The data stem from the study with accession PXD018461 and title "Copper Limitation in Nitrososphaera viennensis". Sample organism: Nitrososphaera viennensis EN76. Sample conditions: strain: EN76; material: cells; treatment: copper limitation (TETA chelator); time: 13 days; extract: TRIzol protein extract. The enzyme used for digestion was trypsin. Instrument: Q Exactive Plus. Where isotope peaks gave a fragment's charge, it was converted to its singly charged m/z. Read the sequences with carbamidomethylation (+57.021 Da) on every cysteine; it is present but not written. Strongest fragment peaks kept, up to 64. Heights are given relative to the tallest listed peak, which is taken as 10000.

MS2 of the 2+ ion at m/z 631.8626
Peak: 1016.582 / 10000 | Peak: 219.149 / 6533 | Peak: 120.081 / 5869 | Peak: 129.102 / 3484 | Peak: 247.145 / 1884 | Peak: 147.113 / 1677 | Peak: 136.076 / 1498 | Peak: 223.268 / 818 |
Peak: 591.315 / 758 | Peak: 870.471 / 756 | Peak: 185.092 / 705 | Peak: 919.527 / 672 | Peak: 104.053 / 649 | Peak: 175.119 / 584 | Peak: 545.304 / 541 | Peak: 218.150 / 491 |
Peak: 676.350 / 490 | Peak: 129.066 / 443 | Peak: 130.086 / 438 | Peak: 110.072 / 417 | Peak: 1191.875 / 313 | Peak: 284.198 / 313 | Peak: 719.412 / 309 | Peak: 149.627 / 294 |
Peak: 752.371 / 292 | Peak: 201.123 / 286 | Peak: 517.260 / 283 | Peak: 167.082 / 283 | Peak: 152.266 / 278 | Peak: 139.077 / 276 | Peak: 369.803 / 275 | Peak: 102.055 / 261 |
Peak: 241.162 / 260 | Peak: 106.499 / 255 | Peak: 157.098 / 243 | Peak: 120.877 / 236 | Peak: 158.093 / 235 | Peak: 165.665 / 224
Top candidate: VFPSLKEMLAK [0.99]
Molecular formula: C59H99N13O15S | Precursor mass error: +0.2 ppm | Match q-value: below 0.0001 | Protein match: Putative 1-(5-phosphoribosyl)-5-amino-4-imidazole-carboxylate (AIR) carboxylase (NVIE_013930, A0A060HJD5) | Position in protein: 169-179 | Protein's organism: Nitrososphaera viennensis | Neutral mass: 1261.711 Da
Matched peaks:
* 147.11 = y1
* 218.15 = y2
* 591.32 = y5
* 719.41 = y6
* 919.53 = y8
* 1016.58 = y9
* 247.15 = b2
* 129.10 = y1-H2O
* 130.09 = y1-NH3
* 201.12 = y2-NH3
* 219.15 = a2
* 157.10 = int. PS-CO
* 167.08 = int. PS-H2O
* 185.09 = int. PS
* 102.06 = Imm-E
* 104.05 = Imm-M
* 120.08 = Imm-F